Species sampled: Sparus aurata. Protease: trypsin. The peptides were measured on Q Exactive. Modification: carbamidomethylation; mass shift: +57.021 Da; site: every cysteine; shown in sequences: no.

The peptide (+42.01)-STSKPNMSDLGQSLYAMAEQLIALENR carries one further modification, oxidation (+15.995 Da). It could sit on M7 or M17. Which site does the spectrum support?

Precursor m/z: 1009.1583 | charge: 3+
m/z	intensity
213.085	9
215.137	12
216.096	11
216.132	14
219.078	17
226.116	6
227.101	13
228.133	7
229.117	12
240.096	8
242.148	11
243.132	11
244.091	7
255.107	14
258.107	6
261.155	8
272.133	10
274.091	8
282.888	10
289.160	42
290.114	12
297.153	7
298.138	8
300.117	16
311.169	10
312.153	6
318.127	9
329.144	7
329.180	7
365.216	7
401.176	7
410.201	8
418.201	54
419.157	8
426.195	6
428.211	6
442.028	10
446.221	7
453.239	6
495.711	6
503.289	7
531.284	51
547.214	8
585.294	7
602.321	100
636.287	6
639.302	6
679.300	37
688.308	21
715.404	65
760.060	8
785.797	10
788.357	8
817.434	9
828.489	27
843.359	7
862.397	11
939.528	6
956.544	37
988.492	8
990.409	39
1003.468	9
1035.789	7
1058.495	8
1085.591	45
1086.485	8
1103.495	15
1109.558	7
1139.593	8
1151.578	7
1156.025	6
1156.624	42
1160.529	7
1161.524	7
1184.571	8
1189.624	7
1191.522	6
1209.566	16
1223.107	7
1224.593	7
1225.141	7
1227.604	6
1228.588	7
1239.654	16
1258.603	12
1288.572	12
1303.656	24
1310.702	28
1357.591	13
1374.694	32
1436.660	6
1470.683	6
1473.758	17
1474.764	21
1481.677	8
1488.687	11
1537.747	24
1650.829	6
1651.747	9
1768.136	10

M17 bears the modification, and the peptide is (+42.01)-STSKPNMSDLGQSLYAM(+15.99)AEQLIALENR. b9 at 990.409, y11 at 1303.656 and y12 at 1374.694 will fit M17 but will not fit M7.

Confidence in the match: 0.99
Ion assignments:
602.321	y5
715.404	y6
418.201	y3
531.284	y4
1085.591	y9
289.160	y2
1156.624	y10
990.409	b9
679.300	b13-H2O++
956.544	y8
1374.694	y12
1310.702	y12-CH4SO
828.489	y7
1303.656	y11
1537.747	y13
688.308	b13++
1474.764	y13-CH4SO M+1
219.078	internal-MS
1473.758	y13-CH4SO
300.117	b3-H2O
1239.654	y11-CH4SO
1103.495	b10
216.132	internal-SK
1357.591	b13-H2O
215.137	internal-LE-CO
1288.572	b12
290.114	internal-AM(+15.99)A
229.117	internal-DL
1488.687	b14
243.132	internal-LE
216.096	internal-QS
242.148	internal-QL
272.133	y2-NH3
311.169	internal-QSL-H2O
1003.468	precursor-NH3+++
318.127	b3
213.085	b2-H2O
1651.747	b15
788.357	b7
419.157	internal-AM(+15.99)AE
240.096	internal-EQ-H2O
1139.593	y10-NH3
244.091	internal-EN
401.176	y3-NH3
329.180	internal-QSL
329.144	internal-AEQ
446.221	b4
585.294	y5-NH3
1650.829	y14
258.107	internal-EQ
1470.683	b14-H2O
639.302	b6-H2O
495.711	b9++
428.211	b4-H2O
1156.025	b21++